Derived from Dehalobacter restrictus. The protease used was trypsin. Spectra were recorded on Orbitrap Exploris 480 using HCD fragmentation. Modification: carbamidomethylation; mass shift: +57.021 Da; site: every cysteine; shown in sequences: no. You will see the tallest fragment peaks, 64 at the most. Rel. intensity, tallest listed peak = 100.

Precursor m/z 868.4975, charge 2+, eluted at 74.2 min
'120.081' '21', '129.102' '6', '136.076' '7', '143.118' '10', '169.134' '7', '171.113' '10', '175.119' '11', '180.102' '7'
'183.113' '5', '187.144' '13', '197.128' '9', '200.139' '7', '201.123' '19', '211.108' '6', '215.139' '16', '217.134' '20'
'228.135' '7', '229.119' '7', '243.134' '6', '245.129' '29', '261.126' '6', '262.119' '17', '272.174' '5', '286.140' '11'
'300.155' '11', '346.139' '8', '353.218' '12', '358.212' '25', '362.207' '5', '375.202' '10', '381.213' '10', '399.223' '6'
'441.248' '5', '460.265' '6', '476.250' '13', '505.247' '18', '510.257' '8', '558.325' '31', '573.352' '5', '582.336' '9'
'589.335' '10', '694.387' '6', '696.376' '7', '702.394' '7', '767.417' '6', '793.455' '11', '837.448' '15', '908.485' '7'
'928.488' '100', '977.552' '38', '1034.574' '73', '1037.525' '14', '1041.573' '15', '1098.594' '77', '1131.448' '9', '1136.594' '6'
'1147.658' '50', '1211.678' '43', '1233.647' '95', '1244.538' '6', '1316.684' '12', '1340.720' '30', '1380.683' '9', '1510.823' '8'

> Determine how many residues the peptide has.
It contains 17 residues.

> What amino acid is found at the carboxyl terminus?
The residue is arginine (R).

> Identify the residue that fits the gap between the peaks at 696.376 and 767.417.
Difference 71.041, in line with alanine (A) (residue mass 71.037).

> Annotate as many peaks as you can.
y1 +R	175.119
y2 +P	272.174
y6	582.336
y7 +N	696.376
y8 +A	767.417
y10 +PL	977.552
y11 +G	1034.574
y12 +L	1147.658
b2 +TI	215.139
b3 +F	362.207
b4 +N	476.250
b5 +I	589.335
b2-H2O	197.128
a2	187.144
internal IFN	375.202
immonium F	120.081

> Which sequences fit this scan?
TIFNILGPLANPAAAPR
Assignment confidence: confident, 99%
Other contenders: none

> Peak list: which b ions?
b2, b3, b4 and b5.

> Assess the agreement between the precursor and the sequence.
The theoretical value, m/z 868.4963, yields a relative error of +1.4 ppm.

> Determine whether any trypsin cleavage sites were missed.
Zero missed sites.